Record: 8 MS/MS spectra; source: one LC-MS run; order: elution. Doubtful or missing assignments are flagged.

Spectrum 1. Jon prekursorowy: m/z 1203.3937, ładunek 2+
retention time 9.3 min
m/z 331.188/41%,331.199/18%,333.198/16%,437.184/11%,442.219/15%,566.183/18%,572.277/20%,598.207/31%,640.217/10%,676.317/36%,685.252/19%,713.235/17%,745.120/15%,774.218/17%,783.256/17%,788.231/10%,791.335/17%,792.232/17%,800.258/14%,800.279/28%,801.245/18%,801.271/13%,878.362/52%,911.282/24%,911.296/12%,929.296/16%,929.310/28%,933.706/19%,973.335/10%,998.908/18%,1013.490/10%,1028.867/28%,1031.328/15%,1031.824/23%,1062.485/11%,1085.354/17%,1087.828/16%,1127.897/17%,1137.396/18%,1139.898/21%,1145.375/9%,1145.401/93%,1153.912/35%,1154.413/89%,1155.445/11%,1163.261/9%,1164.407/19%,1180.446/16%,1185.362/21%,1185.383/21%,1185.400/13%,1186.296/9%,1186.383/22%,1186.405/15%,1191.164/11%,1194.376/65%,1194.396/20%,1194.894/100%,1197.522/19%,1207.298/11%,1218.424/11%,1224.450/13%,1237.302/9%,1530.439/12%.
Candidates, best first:
* ESEHDSDESS(ph)DDDSDSEEPSK 60%
* ESEHDSDES(ph)SDDDSDSEEPSK 25%
The peaks do not settle the modification site.
What each peak is (top candidate):
m/z 331.188/41% (unknown),331.199/18% (y3),333.198/16% (unknown),437.184/11% (unknown),442.219/15% (unknown),566.183/18% (unknown),572.277/20% (unknown),598.207/31% (b5),640.217/10% (unknown),676.317/36% (y6),685.252/19% (b6),713.235/17% (unknown),745.120/15% (unknown),774.218/17% (unknown),783.256/17% (unknown),788.231/10% (unknown),791.335/17% (y7),792.232/17% (unknown),800.258/14% (unknown),800.279/28% (b7),801.245/18% (unknown),801.271/13% (unknown),878.362/52% (y8),911.282/24% (unknown),911.296/12% (b8-H2O),929.296/16% (unknown),929.310/28% (b8),933.706/19% (unknown),973.335/10% (unknown),998.908/18% (unknown),1013.490/10% (unknown),1028.867/28% (unknown),1031.328/15% (unknown),1031.824/23% (unknown),1062.485/11% (unknown),1085.354/17% (b10-H3PO4),1087.828/16% (unknown),1127.897/17% (unknown),1137.396/18% (unknown),1139.898/21% (unknown),1145.375/9% (unknown),1145.401/93% (unknown),1153.912/35% (unknown),1154.413/89% (parent-H3PO4 2+),1155.445/11% (unknown),1163.261/9% (unknown),1164.407/19% (unknown),1180.446/16% (unknown),1185.362/21% (unknown),1185.383/21% (unknown),1185.400/13% (unknown),1186.296/9% (unknown),1186.383/22% (unknown),1186.405/15% (unknown),1191.164/11% (unknown),1194.376/65% (unknown),1194.396/20% (parent-H2O 2+),1194.894/100% (parent-NH3 2+),1197.522/19% (unknown),1207.298/11% (unknown),1218.424/11% (unknown),1224.450/13% (unknown),1237.302/9% (unknown),1530.439/12% (unknown).

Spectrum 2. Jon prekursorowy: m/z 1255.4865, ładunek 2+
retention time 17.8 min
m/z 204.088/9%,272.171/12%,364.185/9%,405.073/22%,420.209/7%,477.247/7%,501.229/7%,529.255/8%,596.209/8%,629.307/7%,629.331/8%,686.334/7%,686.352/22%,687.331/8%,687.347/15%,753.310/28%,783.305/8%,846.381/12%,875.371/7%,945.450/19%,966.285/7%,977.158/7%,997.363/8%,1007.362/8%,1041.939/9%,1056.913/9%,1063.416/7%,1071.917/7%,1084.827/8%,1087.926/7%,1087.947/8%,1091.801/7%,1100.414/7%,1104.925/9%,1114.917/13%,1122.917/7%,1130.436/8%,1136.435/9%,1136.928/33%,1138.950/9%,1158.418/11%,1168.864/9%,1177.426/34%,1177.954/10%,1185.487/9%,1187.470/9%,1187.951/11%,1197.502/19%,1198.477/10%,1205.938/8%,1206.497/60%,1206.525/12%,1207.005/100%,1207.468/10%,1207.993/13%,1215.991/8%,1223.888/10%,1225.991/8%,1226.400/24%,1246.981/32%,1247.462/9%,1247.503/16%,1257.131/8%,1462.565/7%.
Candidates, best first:
* HTPNTSDNEGS(ph)DTEVC(cam)GPNSPSK 55%
* HTPNTSDNEGSDT(ph)EVC(cam)GPNSPSK 15%
* HT(ph)PNTSDNEGSDTEVC(cam)GPNSPSK 10%
* HTPNTS(ph)DNEGSDTEVC(cam)GPNSPSK 5%
The peaks do not settle the modification site.
What each peak is (top candidate):
m/z 204.088/9% (unknown),272.171/12% (unknown),364.185/9% (unknown),405.073/22% (unknown),420.209/7% (unknown),477.247/7% (unknown),501.229/7% (unknown),529.255/8% (unknown),596.209/8% (unknown),629.307/7% (unknown),629.331/8% (y6),686.334/7% (unknown),686.352/22% (y7),687.331/8% (unknown),687.347/15% (unknown),753.310/28% (b7),783.305/8% (unknown),846.381/12% (y8),875.371/7% (unknown),945.450/19% (y9),966.285/7% (unknown),977.158/7% (unknown),997.363/8% (unknown),1007.362/8% (unknown),1041.939/9% (unknown),1056.913/9% (unknown),1063.416/7% (unknown),1071.917/7% (unknown),1084.827/8% (unknown),1087.926/7% (y20 2+),1087.947/8% (unknown),1091.801/7% (unknown),1100.414/7% (unknown),1104.925/9% (unknown),1114.917/13% (unknown),1122.917/7% (unknown),1130.436/8% (unknown),1136.435/9% (y21 2+),1136.928/33% (unknown),1138.950/9% (unknown),1158.418/11% (unknown),1168.864/9% (unknown),1177.426/34% (unknown),1177.954/10% (y22-H2O 2+),1185.487/9% (unknown),1187.470/9% (unknown),1187.951/11% (unknown),1197.502/19% (unknown),1198.477/10% (unknown),1205.938/8% (unknown),1206.497/60% (parent-H3PO4 2+),1206.525/12% (unknown),1207.005/100% (parent-H3PO4 2+ iso1),1207.468/10% (unknown),1207.993/13% (unknown),1215.991/8% (unknown),1223.888/10% (unknown),1225.991/8% (unknown),1226.400/24% (unknown),1246.981/32% (parent-NH3 2+),1247.462/9% (unknown),1247.503/16% (unknown),1257.131/8% (unknown),1462.565/7% (unknown).

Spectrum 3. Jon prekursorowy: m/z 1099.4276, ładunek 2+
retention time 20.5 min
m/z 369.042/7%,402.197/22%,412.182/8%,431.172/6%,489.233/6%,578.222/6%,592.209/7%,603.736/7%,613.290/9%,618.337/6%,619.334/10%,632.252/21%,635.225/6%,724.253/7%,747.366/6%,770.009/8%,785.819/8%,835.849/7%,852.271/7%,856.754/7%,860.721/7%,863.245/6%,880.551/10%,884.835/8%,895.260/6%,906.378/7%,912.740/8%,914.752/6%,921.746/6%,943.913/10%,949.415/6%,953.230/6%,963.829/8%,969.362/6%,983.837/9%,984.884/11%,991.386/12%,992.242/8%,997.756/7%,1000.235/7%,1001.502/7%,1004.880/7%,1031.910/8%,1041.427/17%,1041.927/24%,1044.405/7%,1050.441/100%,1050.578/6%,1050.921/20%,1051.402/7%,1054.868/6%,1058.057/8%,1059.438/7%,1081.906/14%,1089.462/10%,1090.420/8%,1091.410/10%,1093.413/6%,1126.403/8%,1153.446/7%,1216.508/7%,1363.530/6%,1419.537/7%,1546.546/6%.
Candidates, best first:
* TDNVSDFSESS(ph)DSENSNKR 40%
* TDNVSDFSES(ph)SDSENSNKR 20%
* TDNVSDFSESSDS(ph)ENSNKR 20%
* TDNVSDFS(ph)ESSDSENSNKR 10%
The peaks do not settle the modification site.
What each peak is (top candidate):
m/z 369.042/7% (unknown),402.197/22% (unknown),412.182/8% (b4-H2O),431.172/6% (unknown),489.233/6% (unknown),578.222/6% (unknown),592.209/7% (unknown),603.736/7% (unknown),613.290/9% (unknown),618.337/6% (y5),619.334/10% (unknown),632.252/21% (b6),635.225/6% (unknown),724.253/7% (unknown),747.366/6% (y6),770.009/8% (unknown),785.819/8% (unknown),835.849/7% (y15-H3PO4 2+),852.271/7% (unknown),856.754/7% (unknown),860.721/7% (unknown),863.245/6% (unknown),880.551/10% (unknown),884.835/8% (y15 2+),895.260/6% (unknown),906.378/7% (unknown),912.740/8% (unknown),914.752/6% (unknown),921.746/6% (unknown),943.913/10% (unknown),949.415/6% (y8),953.230/6% (unknown),963.829/8% (unknown),969.362/6% (unknown),983.837/9% (unknown),984.884/11% (unknown),991.386/12% (y17 2+),992.242/8% (unknown),997.756/7% (unknown),1000.235/7% (unknown),1001.502/7% (unknown),1004.880/7% (unknown),1031.910/8% (unknown),1041.427/17% (unknown),1041.927/24% (unknown),1044.405/7% (unknown),1050.441/100% (parent-H3PO4 2+),1050.578/6% (unknown),1050.921/20% (unknown),1051.402/7% (unknown),1054.868/6% (unknown),1058.057/8% (unknown),1059.438/7% (unknown),1081.906/14% (unknown),1089.462/10% (unknown),1090.420/8% (parent-H2O 2+),1091.410/10% (unknown),1093.413/6% (unknown),1126.403/8% (unknown),1153.446/7% (unknown),1216.508/7% (unknown),1363.530/6% (unknown),1419.537/7% (y12),1546.546/6% (unknown).

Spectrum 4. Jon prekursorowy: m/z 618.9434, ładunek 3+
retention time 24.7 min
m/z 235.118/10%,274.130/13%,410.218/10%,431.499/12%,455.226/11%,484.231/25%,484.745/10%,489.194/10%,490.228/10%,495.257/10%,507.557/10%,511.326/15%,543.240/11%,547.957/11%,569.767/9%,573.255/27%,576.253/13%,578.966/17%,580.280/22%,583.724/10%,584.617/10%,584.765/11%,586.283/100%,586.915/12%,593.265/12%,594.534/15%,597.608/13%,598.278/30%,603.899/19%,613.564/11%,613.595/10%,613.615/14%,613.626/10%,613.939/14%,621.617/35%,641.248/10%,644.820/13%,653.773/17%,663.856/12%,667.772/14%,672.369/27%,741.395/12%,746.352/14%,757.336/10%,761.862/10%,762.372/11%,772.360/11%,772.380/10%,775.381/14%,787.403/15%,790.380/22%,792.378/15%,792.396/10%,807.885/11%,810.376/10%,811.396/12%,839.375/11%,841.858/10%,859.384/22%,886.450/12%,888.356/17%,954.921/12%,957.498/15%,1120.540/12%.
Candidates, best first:
* HPTGNS(ph)ITKS(ph)PPLM(ox)AK 65%
* HPTGNSIT(ph)KS(ph)PPLM(ox)AK 15%
* HPT(ph)GNSITKS(ph)PPLM(ox)AK 10%
The peaks do not settle the modification site.
What each peak is (top candidate):
m/z 235.118/10% (b2),274.130/13% (unknown),410.218/10% (unknown),431.499/12% (unknown),455.226/11% (unknown),484.231/25% (y8 2+),484.745/10% (unknown),489.194/10% (unknown),490.228/10% (unknown),495.257/10% (unknown),507.557/10% (unknown),511.326/15% (unknown),543.240/11% (b10-H3PO4 2+),547.957/11% (unknown),569.767/9% (unknown),573.255/27% (y15 3+),576.253/13% (b6-H3PO4),578.966/17% (unknown),580.280/22% (unknown),583.724/10% (b10-NH3 2+),584.617/10% (unknown),584.765/11% (unknown),586.283/100% (parent-H3PO4 3+),586.915/12% (unknown),593.265/12% (unknown),594.534/15% (unknown),597.608/13% (parent-CH4SO 3+),598.278/30% (unknown),603.899/19% (unknown),613.564/11% (unknown),613.595/10% (unknown),613.615/14% (unknown),613.626/10% (unknown),613.939/14% (unknown),621.617/35% (unknown),641.248/10% (unknown),644.820/13% (unknown),653.773/17% (unknown),663.856/12% (unknown),667.772/14% (unknown),672.369/27% (y6),741.395/12% (y7-H3PO4),746.352/14% (unknown),757.336/10% (unknown),761.862/10% (y14-H3PO4 2+),762.372/11% (unknown),772.360/11% (unknown),772.380/10% (unknown),775.381/14% (unknown),787.403/15% (unknown),790.380/22% (b8-H3PO4),792.378/15% (unknown),792.396/10% (unknown),807.885/11% (unknown),810.376/10% (unknown),811.396/12% (unknown),839.375/11% (y7),841.858/10% (unknown),859.384/22% (y15 2+),886.450/12% (unknown),888.356/17% (b8),954.921/12% (unknown),957.498/15% (unknown),1120.540/12% (unknown).

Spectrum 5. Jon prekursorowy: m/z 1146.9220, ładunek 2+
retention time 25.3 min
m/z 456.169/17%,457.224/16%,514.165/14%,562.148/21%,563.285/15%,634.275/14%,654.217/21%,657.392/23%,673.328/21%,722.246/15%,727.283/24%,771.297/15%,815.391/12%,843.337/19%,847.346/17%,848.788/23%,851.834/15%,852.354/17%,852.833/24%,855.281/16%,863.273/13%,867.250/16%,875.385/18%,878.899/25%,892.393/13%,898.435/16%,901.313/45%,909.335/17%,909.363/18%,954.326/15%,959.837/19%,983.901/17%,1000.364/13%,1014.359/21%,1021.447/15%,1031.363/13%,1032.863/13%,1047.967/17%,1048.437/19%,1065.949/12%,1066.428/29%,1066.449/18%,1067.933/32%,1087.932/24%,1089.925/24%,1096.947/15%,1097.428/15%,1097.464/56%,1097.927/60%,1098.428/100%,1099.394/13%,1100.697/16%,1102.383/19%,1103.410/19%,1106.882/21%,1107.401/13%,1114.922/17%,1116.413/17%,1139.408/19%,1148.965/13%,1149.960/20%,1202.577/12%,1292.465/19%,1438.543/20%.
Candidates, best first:
* TEFDSC(cam)DQYSM(ox)AAEKDS(ph)GR 90%
Mass error: -2.3 ppm; Cleavages seen: 4 of 18; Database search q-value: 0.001; Residues whose order the peaks leave open: T1-D7, Q8-A13, E14-K15, D16-S17, G18-R19
What each peak is:
m/z 456.169/17% (unknown),457.224/16% (unknown),514.165/14% (y4),562.148/21% (unknown),563.285/15% (unknown),634.275/14% (unknown),654.217/21% (unknown),657.392/23% (unknown),673.328/21% (y6-H3PO4),722.246/15% (b6-H2O),727.283/24% (unknown),771.297/15% (y6),815.391/12% (y8-H3PO4),843.337/19% (unknown),847.346/17% (unknown),848.788/23% (y14-NH3 2+),851.834/15% (y15-H3PO4 2+),852.354/17% (unknown),852.833/24% (unknown),855.281/16% (b7),863.273/13% (unknown),867.250/16% (unknown),875.385/18% (unknown),878.899/25% (unknown),892.393/13% (unknown),898.435/16% (unknown),901.313/45% (unknown),909.335/17% (unknown),909.363/18% (y16-H3PO4 2+),954.326/15% (unknown),959.837/19% (unknown),983.901/17% (unknown),1000.364/13% (unknown),1014.359/21% (unknown),1021.447/15% (unknown),1031.363/13% (b17 2+),1032.863/13% (unknown),1047.967/17% (unknown),1048.437/19% (unknown),1065.949/12% (unknown),1066.428/29% (unknown),1066.449/18% (unknown),1067.933/32% (unknown),1087.932/24% (unknown),1089.925/24% (unknown),1096.947/15% (unknown),1097.428/15% (unknown),1097.464/56% (unknown),1097.927/60% (parent-H3PO4 2+),1098.428/100% (parent-H3PO4 2+ iso1),1099.394/13% (unknown),1100.697/16% (unknown),1102.383/19% (unknown),1103.410/19% (unknown),1106.882/21% (unknown),1107.401/13% (unknown),1114.922/17% (parent-CH4SO 2+),1116.413/17% (unknown),1139.408/19% (unknown),1148.965/13% (unknown),1149.960/20% (unknown),1202.577/12% (unknown),1292.465/19% (unknown),1438.543/20% (y12).

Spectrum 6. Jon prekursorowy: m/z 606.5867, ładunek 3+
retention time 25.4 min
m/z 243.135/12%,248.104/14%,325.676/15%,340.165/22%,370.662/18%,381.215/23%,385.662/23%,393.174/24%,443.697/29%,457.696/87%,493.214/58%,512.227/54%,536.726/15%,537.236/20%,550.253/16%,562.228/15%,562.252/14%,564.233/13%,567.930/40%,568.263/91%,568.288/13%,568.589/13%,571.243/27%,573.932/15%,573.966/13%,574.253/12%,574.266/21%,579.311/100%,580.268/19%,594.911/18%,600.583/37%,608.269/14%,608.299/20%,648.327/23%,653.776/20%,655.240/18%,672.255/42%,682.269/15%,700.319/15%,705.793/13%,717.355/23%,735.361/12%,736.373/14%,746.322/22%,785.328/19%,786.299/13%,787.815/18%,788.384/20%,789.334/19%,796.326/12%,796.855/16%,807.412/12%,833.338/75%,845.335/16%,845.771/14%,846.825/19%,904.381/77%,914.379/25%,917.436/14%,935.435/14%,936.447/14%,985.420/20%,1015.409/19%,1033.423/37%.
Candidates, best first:
* KDMHC(cam)LEASS(ph)PTFSK 98%
Mass error: -7.8 ppm; Cleavages seen: 10 of 14; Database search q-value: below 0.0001; Residues whose order the peaks leave open: M3-H4, P11-T12, F13-K15
What each peak is:
m/z 243.135/12% (internal LE),248.104/14% (b4-NH3 2+),325.676/15% (unknown),340.165/22% (unknown),370.662/18% (unknown),381.215/23% (y3),385.662/23% (unknown),393.174/24% (b6 2+),443.697/29% (y8-H2O 2+),457.696/87% (b7 2+),493.214/58% (b8 2+),512.227/54% (b4),536.726/15% (b9 2+),537.236/20% (unknown),550.253/16% (unknown),562.228/15% (unknown),562.252/14% (unknown),564.233/13% (unknown),567.930/40% (unknown),568.263/91% (unknown),568.288/13% (unknown),568.589/13% (unknown),571.243/27% (b10-H3PO4 2+),573.932/15% (parent-H3PO4 3+),573.966/13% (unknown),574.253/12% (unknown),574.266/21% (parent-H3PO4 3+ iso1),579.311/100% (y5),580.268/19% (unknown),594.911/18% (unknown),600.583/37% (parent-H2O 3+),608.269/14% (unknown),608.299/20% (unknown),648.327/23% (y6-H3PO4),653.776/20% (y11 2+),655.240/18% (b5-NH3),672.255/42% (b5),682.269/15% (unknown),700.319/15% (unknown),705.793/13% (unknown),717.355/23% (unknown),735.361/12% (y7-H3PO4),736.373/14% (unknown),746.322/22% (y6),785.328/19% (b6),786.299/13% (unknown),787.815/18% (y13 2+),788.384/20% (unknown),789.334/19% (unknown),796.326/12% (unknown),796.855/16% (unknown),807.412/12% (unknown),833.338/75% (y7),845.335/16% (y14 2+),845.771/14% (unknown),846.825/19% (unknown),904.381/77% (y8),914.379/25% (b7),917.436/14% (unknown),935.435/14% (y9-H3PO4),936.447/14% (y9-H3PO4 iso1),985.420/20% (b8),1015.409/19% (y9-H2O),1033.423/37% (y9).

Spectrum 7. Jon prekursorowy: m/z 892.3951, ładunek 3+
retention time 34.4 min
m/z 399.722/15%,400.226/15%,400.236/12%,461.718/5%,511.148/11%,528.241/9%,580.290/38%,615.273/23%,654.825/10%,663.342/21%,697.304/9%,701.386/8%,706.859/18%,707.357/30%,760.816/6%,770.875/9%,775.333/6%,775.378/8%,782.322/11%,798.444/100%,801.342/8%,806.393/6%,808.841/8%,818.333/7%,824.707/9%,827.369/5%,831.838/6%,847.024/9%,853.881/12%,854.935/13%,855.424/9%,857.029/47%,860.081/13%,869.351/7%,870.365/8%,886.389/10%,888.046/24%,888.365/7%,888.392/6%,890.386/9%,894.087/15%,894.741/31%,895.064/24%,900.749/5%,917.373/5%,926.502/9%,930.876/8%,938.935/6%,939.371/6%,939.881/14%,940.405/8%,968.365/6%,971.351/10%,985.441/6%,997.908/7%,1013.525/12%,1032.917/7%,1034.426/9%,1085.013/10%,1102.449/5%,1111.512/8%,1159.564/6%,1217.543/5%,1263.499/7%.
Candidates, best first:
* DQPDGSSLS(ph)PAQSPSQSQPPAASSLR 40%
* DQPDGSS(ph)LSPAQSPSQSQPPAASSLR 25%
* DQPDGS(ph)SLSPAQSPSQSQPPAASSLR 20%
The peaks do not settle the modification site.
What each peak is (top candidate):
m/z 399.722/15% (y8 2+),400.226/15% (y8 2+ iso1),400.236/12% (unknown),461.718/5% (unknown),511.148/11% (unknown),528.241/9% (internal PSQSQ),580.290/38% (unknown),615.273/23% (unknown),654.825/10% (y13-NH3 2+),663.342/21% (y13 2+),697.304/9% (unknown),701.386/8% (y7),706.859/18% (y14 2+),707.357/30% (y14 2+ iso1),760.816/6% (unknown),770.875/9% (y15 2+),775.333/6% (unknown),775.378/8% (unknown),782.322/11% (b8-H2O),798.444/100% (y8),801.342/8% (unknown),806.393/6% (y16 2+),808.841/8% (unknown),818.333/7% (unknown),824.707/9% (unknown),827.369/5% (unknown),831.838/6% (unknown),847.024/9% (unknown),853.881/12% (unknown),854.935/13% (y17 2+),855.424/9% (unknown),857.029/47% (unknown),860.081/13% (unknown),869.351/7% (b9-H3PO4),870.365/8% (unknown),886.389/10% (parent-H2O 3+),888.046/24% (unknown),888.365/7% (unknown),888.392/6% (unknown),890.386/9% (unknown),894.087/15% (unknown),894.741/31% (unknown),895.064/24% (unknown),900.749/5% (unknown),917.373/5% (unknown),926.502/9% (y9),930.876/8% (unknown),938.935/6% (unknown),939.371/6% (unknown),939.881/14% (unknown),940.405/8% (unknown),968.365/6% (unknown),971.351/10% (unknown),985.441/6% (unknown),997.908/7% (unknown),1013.525/12% (y10),1032.917/7% (unknown),1034.426/9% (unknown),1085.013/10% (unknown),1102.449/5% (unknown),1111.512/8% (unknown),1159.564/6% (unknown),1217.543/5% (unknown),1263.499/7% (b12).

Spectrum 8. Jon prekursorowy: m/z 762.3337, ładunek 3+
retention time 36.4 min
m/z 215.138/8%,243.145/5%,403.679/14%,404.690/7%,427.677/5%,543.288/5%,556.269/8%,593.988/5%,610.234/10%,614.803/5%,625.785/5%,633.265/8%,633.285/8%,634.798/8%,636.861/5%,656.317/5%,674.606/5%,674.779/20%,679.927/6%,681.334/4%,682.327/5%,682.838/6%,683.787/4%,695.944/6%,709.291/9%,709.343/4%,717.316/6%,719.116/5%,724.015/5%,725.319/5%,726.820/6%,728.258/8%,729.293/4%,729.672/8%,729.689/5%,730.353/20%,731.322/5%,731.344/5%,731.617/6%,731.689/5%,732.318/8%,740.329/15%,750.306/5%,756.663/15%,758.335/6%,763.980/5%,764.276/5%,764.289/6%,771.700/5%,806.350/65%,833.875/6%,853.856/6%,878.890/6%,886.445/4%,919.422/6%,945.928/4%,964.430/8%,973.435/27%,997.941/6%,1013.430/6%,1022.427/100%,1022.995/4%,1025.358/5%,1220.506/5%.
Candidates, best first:
* IQPDSHSLS(ph)YGTLPDGSDSTK 50%
* IQPDSHS(ph)LSYGTLPDGSDSTK 25%
* IQPDS(ph)HSLSYGTLPDGSDSTK 10%
The peaks do not settle the modification site.
What each peak is (top candidate):
m/z 215.138/8% (internal TL),243.145/5% (unknown),403.679/14% (y8 2+),404.690/7% (unknown),427.677/5% (unknown),543.288/5% (unknown),556.269/8% (unknown),593.988/5% (unknown),610.234/10% (unknown),614.803/5% (unknown),625.785/5% (unknown),633.265/8% (b11 2+),633.285/8% (unknown),634.798/8% (b12-H3PO4 2+),636.861/5% (unknown),656.317/5% (unknown),674.606/5% (unknown),674.779/20% (b12-H2O 2+),679.927/6% (unknown),681.334/4% (unknown),682.327/5% (unknown),682.838/6% (unknown),683.787/4% (b12 2+),695.944/6% (unknown),709.291/9% (y7),709.343/4% (unknown),717.316/6% (unknown),719.116/5% (unknown),724.015/5% (unknown),725.319/5% (unknown),726.820/6% (unknown),728.258/8% (unknown),729.293/4% (unknown),729.672/8% (parent-H3PO4 3+),729.689/5% (unknown),730.353/20% (unknown),731.322/5% (b13-H2O 2+),731.344/5% (unknown),731.617/6% (unknown),731.689/5% (unknown),732.318/8% (unknown),740.329/15% (b13 2+),750.306/5% (unknown),756.663/15% (parent-NH3 3+),758.335/6% (unknown),763.980/5% (unknown),764.276/5% (unknown),764.289/6% (unknown),771.700/5% (unknown),806.350/65% (y8),833.875/6% (unknown),853.856/6% (unknown),878.890/6% (unknown),886.445/4% (unknown),919.422/6% (unknown),945.928/4% (unknown),964.430/8% (unknown),973.435/27% (y19-H3PO4 2+),997.941/6% (unknown),1013.430/6% (y19-H2O 2+),1022.427/100% (y19 2+),1022.995/4% (unknown),1025.358/5% (unknown),1220.506/5% (unknown).

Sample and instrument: The material is from Homo sapiens. Peptides were generated by digestion with trypsin. The instrument was autoflex.